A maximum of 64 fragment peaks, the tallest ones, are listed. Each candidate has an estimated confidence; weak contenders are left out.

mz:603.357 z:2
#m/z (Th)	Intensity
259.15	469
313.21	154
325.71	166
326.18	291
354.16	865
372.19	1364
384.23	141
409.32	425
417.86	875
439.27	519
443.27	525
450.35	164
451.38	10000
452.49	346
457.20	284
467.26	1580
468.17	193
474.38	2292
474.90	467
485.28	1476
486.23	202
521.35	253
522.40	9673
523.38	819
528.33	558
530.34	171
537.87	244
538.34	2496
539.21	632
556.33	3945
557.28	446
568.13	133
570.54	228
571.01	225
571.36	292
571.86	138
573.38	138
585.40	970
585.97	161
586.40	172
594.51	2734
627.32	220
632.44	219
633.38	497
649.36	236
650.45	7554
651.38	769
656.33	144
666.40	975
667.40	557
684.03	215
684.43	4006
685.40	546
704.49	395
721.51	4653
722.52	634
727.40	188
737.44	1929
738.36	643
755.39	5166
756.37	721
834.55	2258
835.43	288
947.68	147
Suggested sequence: EEILAQAK(+304.21)
Confidence in the match: confident, 99%
Close rivals: n/a
Mods: a TMTpro tag on K8
Calculated monoisotopic mass: 1204.6988 Da
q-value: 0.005
Source protein: Myosin-9 (MYH9, P35579)
Taxon: Homo sapiens
Precursor neutral mass: 1204.699 Da
Ions assigned:
259.15 → b2
354.16 → b3-H2O
372.19 → b3
417.86 → y5++
451.38 → y1
452.49 → y1 13C
467.26 → b4-H2O
468.17 → b4-H2O 13C
474.38 → y6++
485.28 → b4
486.23 → b4 13C
522.40 → y2
523.38 → y2 13C
528.33 → a5
538.34 → b5-H2O
539.21 → b5-H2O 13C
556.33 → b5
557.28 → b5 13C
594.51 → precursor-H2O++
632.44 → y3-H2O
633.38 → y3-NH3
650.45 → y3
651.38 → y3 13C
666.40 → b6-H2O
684.43 → b6
685.40 → b6 13C
704.49 → y4-NH3
721.51 → y4
722.52 → y4 13C
737.44 → b7-H2O
755.39 → b7
756.37 → b7 13C
834.55 → y5
835.43 → y5 13C

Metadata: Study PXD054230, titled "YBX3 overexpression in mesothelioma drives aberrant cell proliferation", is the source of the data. The sample was obtained from Homo sapiens. Recorded for this sample: material: cultured cells; extract: OOPS interface (RNA-bound proteins); mixed conditions: mesothelioma patient-derived cell lines 7T, 8T, 13T and healthy primary control cells. The enzyme used for digestion was trypsin. The instrument in this experiment was Orbitrap Fusion Lumos; ions were fragmented by CID. Fragment m/z values are accurate only to about 0.5.